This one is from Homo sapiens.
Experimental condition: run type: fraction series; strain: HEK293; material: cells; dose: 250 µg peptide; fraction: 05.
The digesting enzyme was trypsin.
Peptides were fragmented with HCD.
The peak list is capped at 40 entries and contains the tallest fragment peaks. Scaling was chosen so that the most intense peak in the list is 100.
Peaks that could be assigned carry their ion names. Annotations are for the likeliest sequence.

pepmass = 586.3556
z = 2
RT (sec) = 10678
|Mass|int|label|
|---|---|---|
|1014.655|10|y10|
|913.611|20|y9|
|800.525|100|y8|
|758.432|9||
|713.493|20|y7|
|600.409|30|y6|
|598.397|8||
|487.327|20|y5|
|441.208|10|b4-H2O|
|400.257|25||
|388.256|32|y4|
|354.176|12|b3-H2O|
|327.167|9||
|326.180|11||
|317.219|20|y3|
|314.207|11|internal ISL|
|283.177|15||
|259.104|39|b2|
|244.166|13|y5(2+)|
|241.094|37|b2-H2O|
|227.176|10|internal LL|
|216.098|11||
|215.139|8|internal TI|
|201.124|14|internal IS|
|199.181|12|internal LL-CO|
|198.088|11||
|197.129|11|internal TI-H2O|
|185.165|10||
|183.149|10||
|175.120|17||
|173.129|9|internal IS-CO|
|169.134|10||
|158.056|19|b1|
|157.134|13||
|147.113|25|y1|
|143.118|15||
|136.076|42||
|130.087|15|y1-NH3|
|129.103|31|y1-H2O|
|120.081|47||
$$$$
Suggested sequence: [Carbamyl]-NTISLLVAGLK
Confidence in the match: 99%
PTMs: carbamylation on the N-terminus; Elemental formula: C52H94N14O16; Monoisotopic mass: 1170.6972 Da; Error: -0.5 ppm; Matched intensity: 67%; Bond coverage: 9 of 10; Source protein: Cytoplasmic dynein 1 heavy chain 1 (DYNC1H1, Q14204); Neutral mass: 1170.697 Da